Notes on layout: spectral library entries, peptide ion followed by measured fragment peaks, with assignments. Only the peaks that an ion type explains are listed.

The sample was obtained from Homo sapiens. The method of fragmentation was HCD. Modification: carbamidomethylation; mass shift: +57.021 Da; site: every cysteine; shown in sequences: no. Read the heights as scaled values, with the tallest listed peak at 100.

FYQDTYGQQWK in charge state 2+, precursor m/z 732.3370
```text
• 101.0718: I = 24 = Imm-Q
• 120.0815: I = 74 = Imm-F
• 129.1033: I = 21 = y1-H2O
• 130.0869: I = 21 = y1-NH3
• 136.0764: I = 100 = Imm-Y
• 147.1136: I = 36 = y1
• 159.0925: I = 10 = Imm-W
• 244.0942: I = 11 = internal QD
• 283.1456: I = 87 = a2
• 292.1302: I = 11 = internal YQ
• 311.1406: I = 25 = b2
• 314.1458: I = 4 = internal GQQ
• 333.1944: I = 17 = y2
• 407.1589: I = 6 = internal YQD
• 439.1977: I = 6 = b3
• 443.2404: I = 9 = y3-H2O
• 444.2248: I = 9 = y3-NH3
• 461.2527: I = 9 = y3
• 568.2641: I = 17 = y9-H2O²⁺
• 646.3370: I = 33 = y5
• 809.3979: I = 24 = y6
• 910.4481: I = 28 = y7
• 1025.4744: I = 45 = y8
• 1135.5170: I = 10 = y9-H2O
• 1136.5089: I = 28 = y9-NH3
• 1153.5336: I = 25 = y9
```
Conf.: 0.99

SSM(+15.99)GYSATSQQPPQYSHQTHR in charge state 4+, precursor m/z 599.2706
```text
• 136.0763: I = 5 = Imm-Y
• 147.0769: I = 4 = a2
• 175.0718: I = 4 = b2
• 175.1195: I = 6 = y1
• 216.0988: I = 7 = internal SQ
• 226.1188: I = 4 = internal QP
• 344.1571: I = 2 = internal SQQ
• 413.2277: I = 3 = y3
• 417.5414: I = 10 = y10³⁺
• 417.8729: I = 13 = y10³⁺ iso1
• 464.7217: I = 1 = y7²⁺
• 514.1991: I = 1 = a5
• 519.7488: I = 3 = y8-H2O²⁺
• 520.2426: I = 4 = y8-NH3²⁺
• 541.2872: I = 3 = y4
• 542.1959: I = 4 = b5
• 577.2795: I = 21 = y9²⁺
• 616.8032: I = 3 = y10-H2O²⁺
• 625.8056: I = 100 = y10²⁺
• 678.3381: I = 2 = y5
• 680.8259: I = 7 = y11-H2O²⁺
• 681.3256: I = 23 = y11-NH3²⁺
• 689.8330: I = 2 = y11²⁺
• 700.2651: I = 2 = b7
• 745.3519: I = 6 = y12-NH3²⁺
• 765.3774: I = 5 = y6
• 783.2946: I = 5 = b8-H2O
• 788.8708: I = 2 = y13-NH3²⁺
• 797.3785: I = 4 = y13²⁺
• 928.4390: I = 7 = y7
• 1153.5525: I = 5 = y9
```
Conf.: 0.99

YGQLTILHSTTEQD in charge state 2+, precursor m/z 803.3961
```text
• 110.0724: I = 19 = Imm-H
• 134.0458: I = 17 = y1
• 136.0767: I = 83 = Imm-Y
• 186.0886: I = 23 = internal GQ
• 193.0983: I = 11 = a2
• 203.1040: I = 9 = internal TT
• 221.0936: I = 39 = b2
• 225.0996: I = 13 = internal HS
• 231.0988: I = 12 = internal TE
• 244.0947: I = 100 = y2-H2O
• 245.0782: I = 68 = y2-NH3
• 251.1520: I = 18 = internal LH
• 262.1052: I = 31 = y2
• 299.1742: I = 10 = internal GQL
• 321.1568: I = 8 = a3
• 332.1262: I = 12 = b3-NH3
• 349.1531: I = 90 = b3
• 364.2368: I = 9 = internal ILH
• 434.2427: I = 12 = a4
• 462.2379: I = 12 = b4
• 465.2859: I = 12 = internal TILH
• 545.2757: I = 16 = b5-H2O
• 658.3607: I = 12 = b6-H2O
• 799.3231: I = 7 = y7-H2O
• 817.3367: I = 18 = y7
• 926.5133: I = 13 = b8
• 930.4234: I = 15 = y8
• 1043.5144: I = 9 = y9
• 1096.5870: I = 7 = b10-H2O
• 1144.5544: I = 13 = y10
```
Conf.: 0.99